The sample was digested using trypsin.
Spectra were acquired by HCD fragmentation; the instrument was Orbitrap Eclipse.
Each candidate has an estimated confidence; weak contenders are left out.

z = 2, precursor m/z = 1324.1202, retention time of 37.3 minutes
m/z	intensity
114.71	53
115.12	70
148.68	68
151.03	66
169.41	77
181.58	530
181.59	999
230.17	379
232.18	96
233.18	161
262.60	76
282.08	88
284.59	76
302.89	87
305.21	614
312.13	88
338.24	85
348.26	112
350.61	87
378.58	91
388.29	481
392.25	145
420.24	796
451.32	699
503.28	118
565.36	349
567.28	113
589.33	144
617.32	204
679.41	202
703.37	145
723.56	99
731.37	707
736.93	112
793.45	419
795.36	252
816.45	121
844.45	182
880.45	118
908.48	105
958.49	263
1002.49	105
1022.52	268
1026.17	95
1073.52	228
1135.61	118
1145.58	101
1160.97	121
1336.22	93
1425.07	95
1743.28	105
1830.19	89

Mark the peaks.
[(451.32, "y1"), (565.36, "y2"), (679.41, "y3"), (793.45, "y4"), (908.48, "y5"), (1022.52, "y6"), (1135.61, "y7"), (420.24, "b1"), (567.28, "b2"), (795.36, "b4"), (503.28, "b2-CH4SO"), (617.32, "b3-CH4SO"), (731.37, "b4-CH4SO"), (844.45, "b5-CH4SO"), (958.49, "b6-CH4SO"), (1073.52, "b7-CH4SO"), (392.25, "a1"), (305.21, "whole tag")]

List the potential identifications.
[TMTpro]-DM[Oxidation]NNINDM[Oxidation]NNINDNNNK[TMTpro]
Match probability: 0.99

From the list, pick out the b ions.
b1, b2 and b4.

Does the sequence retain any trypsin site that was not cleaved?
Zero missed sites.